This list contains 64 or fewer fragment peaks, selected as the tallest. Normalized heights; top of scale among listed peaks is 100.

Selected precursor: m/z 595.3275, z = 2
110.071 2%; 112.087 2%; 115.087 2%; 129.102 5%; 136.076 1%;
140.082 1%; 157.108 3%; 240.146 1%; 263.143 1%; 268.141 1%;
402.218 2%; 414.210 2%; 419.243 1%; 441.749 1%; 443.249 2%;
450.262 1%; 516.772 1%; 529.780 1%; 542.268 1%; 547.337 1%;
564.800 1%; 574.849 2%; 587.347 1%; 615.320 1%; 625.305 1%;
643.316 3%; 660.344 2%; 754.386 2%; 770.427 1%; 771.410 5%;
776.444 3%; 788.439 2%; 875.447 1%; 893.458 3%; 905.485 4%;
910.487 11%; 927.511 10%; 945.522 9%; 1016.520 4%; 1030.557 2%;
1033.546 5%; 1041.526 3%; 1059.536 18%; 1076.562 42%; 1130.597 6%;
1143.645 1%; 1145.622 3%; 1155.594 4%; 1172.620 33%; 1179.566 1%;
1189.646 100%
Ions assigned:
imm(R-NH3): 112.087
y2: 263.143
b2-NH3: 268.141
y3-NH3: 402.218
b3: 414.210
y3: 419.243
b8++: 529.780
b4: 542.268
y4: 547.337
a5: 615.320
b5-H2O: 625.305
b5: 643.316
b6-NH3: 754.386
b6: 771.410
y6: 776.444
y7: 905.485
b7-NH3: 910.487
b7: 927.511
y8-NH3: 1016.520
y8: 1033.546
b8-NH3: 1041.526
parent: 1189.646
Peptide call: RQEQTKRML (high)
Molecular formula: C48H88N18O15S | Precursor error: +0.6 ppm | Bonds covered: 8 of 8 | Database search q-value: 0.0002 | Source protein: UBX domain-containing protein 1 (UBXN1, Q04323) | Species: Homo sapiens | Neutral mass: 1188.640 Da

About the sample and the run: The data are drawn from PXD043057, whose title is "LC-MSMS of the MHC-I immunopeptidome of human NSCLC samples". Species sampled: Homo sapiens. Experimental condition: material: lung tumor tissue; clinical group: non-small cell lung carcinoma; extract: MHC class I immunoprecipitation (W6/32), eluted peptides. The peptides were measured without protease digestion. Data acquired on orbitrap.